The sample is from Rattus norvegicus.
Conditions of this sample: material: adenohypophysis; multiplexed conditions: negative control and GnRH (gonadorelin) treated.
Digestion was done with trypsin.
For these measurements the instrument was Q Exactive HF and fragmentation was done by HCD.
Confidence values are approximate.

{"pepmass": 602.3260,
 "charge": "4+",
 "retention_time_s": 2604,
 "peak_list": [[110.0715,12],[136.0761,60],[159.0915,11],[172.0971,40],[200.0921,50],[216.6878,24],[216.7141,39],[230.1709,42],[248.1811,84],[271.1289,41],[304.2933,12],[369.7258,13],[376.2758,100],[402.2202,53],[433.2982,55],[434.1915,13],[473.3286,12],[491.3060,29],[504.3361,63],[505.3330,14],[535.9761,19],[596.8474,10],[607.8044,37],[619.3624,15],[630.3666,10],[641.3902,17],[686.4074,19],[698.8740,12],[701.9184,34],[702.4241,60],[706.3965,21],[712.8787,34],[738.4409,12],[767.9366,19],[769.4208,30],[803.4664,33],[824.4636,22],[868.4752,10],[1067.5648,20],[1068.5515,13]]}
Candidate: (+229.16)-VDERPC(+57.02)IDPLLYSQDK(+229.16)
Probability: 90%
Molecular formula: C100[13C]8H174N24[15N]2O33S
Share of listed intensity explained: 31%
Bond coverage: 7 of 15
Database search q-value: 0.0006
Measured neutral mass: 2405.275 Da
Annotation:
136.0761 → Y immonium
230.1709 → whole tag
376.2758 → y1
491.3060 → y2
596.8474 → y8++
607.8044 → b8++
619.3624 → y3
706.3965 → y4
712.8787 → b10++
769.4208 → b11++